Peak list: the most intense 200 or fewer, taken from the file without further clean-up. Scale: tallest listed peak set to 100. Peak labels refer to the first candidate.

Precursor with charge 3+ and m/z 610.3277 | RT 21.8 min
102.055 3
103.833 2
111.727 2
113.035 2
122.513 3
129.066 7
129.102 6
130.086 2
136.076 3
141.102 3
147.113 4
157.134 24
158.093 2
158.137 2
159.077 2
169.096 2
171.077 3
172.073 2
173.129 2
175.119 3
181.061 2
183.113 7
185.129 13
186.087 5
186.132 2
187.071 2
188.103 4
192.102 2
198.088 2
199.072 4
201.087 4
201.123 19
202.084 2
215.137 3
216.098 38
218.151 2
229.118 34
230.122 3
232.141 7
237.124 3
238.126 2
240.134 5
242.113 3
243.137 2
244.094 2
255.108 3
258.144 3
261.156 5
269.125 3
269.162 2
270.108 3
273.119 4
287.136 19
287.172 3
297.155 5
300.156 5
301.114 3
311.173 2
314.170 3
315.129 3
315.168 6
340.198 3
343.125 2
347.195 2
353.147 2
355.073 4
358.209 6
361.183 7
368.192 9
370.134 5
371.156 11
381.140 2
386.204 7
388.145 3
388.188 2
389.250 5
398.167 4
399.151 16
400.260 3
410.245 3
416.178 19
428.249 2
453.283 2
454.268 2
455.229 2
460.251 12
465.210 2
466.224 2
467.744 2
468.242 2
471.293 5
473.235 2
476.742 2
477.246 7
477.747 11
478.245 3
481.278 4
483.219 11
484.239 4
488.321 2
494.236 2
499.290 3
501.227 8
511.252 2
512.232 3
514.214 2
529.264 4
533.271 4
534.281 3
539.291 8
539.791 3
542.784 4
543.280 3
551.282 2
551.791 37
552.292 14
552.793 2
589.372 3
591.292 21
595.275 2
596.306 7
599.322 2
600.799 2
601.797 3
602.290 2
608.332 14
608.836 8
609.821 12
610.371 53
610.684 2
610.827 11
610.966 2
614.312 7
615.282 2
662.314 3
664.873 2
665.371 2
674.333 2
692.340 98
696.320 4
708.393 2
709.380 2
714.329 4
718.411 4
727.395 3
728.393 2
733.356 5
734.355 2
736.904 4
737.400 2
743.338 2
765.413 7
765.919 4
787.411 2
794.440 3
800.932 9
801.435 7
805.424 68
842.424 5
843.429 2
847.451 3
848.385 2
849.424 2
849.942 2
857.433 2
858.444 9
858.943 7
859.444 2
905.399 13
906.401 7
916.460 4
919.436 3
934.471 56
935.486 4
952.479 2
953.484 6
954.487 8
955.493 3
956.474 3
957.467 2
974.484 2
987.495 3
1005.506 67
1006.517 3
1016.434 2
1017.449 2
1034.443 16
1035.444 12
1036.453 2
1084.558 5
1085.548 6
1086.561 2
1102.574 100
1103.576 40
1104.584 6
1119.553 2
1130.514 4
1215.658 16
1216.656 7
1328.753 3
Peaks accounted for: imm. E 102.06, int. AG 129.07, y1-H2O 129.10, y1-NH3 130.09, int. PA-CO 141.10, y1 147.11, int. AS 159.08, int. PA 169.10, int. AGG 186.09, int. DA 187.07, a2 201.12, int. GGS 202.08, b2 229.12, b2 isotope 230.12, int. GSI-H2O 240.13, int. DAG 244.09, int. GSI 258.14, y2 261.16, int. AGGS 273.12, b3 300.16, int. DAGG 301.11, int. GGSI 315.17, y3 389.25, y8++ 467.74, y8++ isotope 468.24, y4-NH3 471.29, a6 473.24, b6-H2O 483.22, y4 488.32, b6 501.23, int. PASEE 514.21, y10-H2O++ 542.78, y10++ 551.79, y10++ isotope 552.29, y10++ 2nd isotope 552.79, y5 589.37, b7-H2O 596.31, y11-H2O++ 599.32, y11++ 608.33, y11++ isotope 608.84, b7 614.31, y12++ 664.87, y12++ isotope 665.37, y13++ 708.39, y6 718.41, b8 727.40, b8 isotope 728.39, y14++ 736.90, y14++ isotope 737.40, y15++ 765.41, y15++ isotope 765.92, y16++ 800.93, y16++ isotope 801.44, y7 847.45, y17++ 858.44, y17++ isotope 858.94, y17++ 2nd isotope 859.44, y10-H2O 1084.56, y10-NH3 1085.55, y10-NH3 isotope 1086.56, y10 1102.57, y10 isotope 1103.58, y10 2nd isotope 1104.58, y11 1215.66, y11 isotope 1216.66, y12 1328.75
Putative peptide: IDAGGSILPASEETVKNK (prob. 0.99)
PTMs: none; Chemical formula: C78H133N21O29; Monoisotopic mass: 1827.9578 Da; Explained intensity: 35%; Backbone bonds with an ion: 16 of 17; Protein: Beta-ketoacyl-[acyl-carrier-protein] synthase III (fabH, F0RGR7); Protein positions: 196-213; Taxon: Cellulophaga lytica; Precursor neutral mass: 1827.961 Da
Another precursor seems to contribute: TNAEITMVEGR, 2+, precursor 610.80. Ions: y1 175.12, b2 216.10, y2 232.14, b3 287.14, y3 361.18, b4 416.18, y4 460.25, b5 529.26, y5 591.29, y6 692.34, y7 805.42, y8 934.47, y9 1005.51, y10 1119.55

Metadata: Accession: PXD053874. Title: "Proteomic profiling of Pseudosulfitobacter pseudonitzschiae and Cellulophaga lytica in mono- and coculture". Species in the dataset: Cellulophaga lytica and Pseudosulfitobacter pseudonitzschiae. Conditions of this sample: material: cells from agar colonies; medium: RMAR agar (1.2% agar). Cleaved with trypsin. MS2 spectra: HCD, acquired on Orbitrap Exploris 480.